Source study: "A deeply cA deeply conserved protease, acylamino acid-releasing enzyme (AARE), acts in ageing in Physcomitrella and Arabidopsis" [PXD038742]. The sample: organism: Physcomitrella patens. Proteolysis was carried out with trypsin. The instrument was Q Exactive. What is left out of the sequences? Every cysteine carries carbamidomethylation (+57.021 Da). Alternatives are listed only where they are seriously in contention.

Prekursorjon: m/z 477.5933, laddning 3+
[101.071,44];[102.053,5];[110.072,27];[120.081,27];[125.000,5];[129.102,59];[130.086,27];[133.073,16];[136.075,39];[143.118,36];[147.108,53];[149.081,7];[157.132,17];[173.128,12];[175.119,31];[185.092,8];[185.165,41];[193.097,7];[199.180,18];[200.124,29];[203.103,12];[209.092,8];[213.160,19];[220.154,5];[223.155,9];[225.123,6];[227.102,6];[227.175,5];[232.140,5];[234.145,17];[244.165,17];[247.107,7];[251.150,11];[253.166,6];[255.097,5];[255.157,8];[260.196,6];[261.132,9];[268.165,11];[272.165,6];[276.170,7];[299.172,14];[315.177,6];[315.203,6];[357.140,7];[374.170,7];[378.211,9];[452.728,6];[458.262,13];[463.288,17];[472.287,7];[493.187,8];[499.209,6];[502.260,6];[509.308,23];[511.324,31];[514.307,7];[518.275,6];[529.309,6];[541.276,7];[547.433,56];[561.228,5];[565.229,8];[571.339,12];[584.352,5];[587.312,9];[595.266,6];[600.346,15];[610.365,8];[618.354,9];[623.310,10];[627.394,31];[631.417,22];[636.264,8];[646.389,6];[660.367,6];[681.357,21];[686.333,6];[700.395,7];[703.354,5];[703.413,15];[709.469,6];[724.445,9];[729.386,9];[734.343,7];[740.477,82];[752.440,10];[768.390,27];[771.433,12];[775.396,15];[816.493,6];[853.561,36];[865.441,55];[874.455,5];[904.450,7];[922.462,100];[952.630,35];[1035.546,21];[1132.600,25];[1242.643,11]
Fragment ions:
234.145: y2 +SK
255.157: y4++ +FK
681.357: y6 +GD
768.390: y7 +S
865.441: y8 +P
1035.546: y10 +LG
518.275: y10++
1132.600: y11 +P
299.172: b3 +VAQ
509.308: b5 +PL
922.462: b10
129.102: y1-H2O
130.086: y1-NH3
452.728: y9-H2O++
1242.643: y12-H2O
378.211: b4-H2O
904.450: b10-H2O
143.118: a2
268.165: int(PLG)
357.140: int(PSGD)
101.071: imm Q
120.081: imm F
Candidate peptides:
  VAQPLGPSGDFKSK	99%
PTMs: none
Formula: C64H103N17O20
Calculated mass: 1429.7565 Da
Error: +1.1 ppm
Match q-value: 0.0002
Order taken from the database: V1-Q3, G9-D10, F11-K12, S13-K14